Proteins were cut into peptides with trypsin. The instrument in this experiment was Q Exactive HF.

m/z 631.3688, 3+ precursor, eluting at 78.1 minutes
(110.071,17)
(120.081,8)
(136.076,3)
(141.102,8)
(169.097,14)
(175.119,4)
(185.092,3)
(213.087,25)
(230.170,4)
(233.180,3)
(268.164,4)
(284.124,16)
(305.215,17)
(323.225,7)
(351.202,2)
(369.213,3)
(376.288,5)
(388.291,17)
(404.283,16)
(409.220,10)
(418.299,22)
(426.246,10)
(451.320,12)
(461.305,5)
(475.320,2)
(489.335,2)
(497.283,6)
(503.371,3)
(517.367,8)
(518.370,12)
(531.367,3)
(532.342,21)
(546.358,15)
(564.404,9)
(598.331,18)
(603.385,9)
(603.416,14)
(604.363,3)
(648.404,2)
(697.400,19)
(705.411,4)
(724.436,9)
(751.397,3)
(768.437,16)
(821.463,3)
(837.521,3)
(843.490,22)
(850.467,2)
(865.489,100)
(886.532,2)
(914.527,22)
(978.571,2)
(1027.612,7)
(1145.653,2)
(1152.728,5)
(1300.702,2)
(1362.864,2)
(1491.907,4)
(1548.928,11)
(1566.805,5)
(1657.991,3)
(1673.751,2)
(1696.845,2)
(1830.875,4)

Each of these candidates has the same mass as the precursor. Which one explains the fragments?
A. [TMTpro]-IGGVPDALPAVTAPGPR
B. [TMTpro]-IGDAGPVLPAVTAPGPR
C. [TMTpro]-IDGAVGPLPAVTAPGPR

A: [TMTpro]-IGGVPDALPAVTAPGPR.

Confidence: firm
Peak annotations: 865.489 [y9]; 213.087 [internal-PD]; 418.299 [b1]; 914.527 [b7]; 843.490 [b6]; 532.342 [b3]; 697.400 [y7]; 598.331 [y6]; 305.215 [whole tag]; 284.124 [internal-PDA]; 768.437 [y8]; 169.097 [internal-PA]; 409.220 [y4-NH3]; 426.246 [y4]; 141.102 [internal-PA-CO]; 1027.612 [b8]; 497.283 [y5]; 268.164 [internal-PAV]; 175.119 [y1]; 185.092 [internal-PD-CO]; 369.213 [internal-PAVT]; 475.320 [b2]; 886.532 [a7]; 978.571 [y10]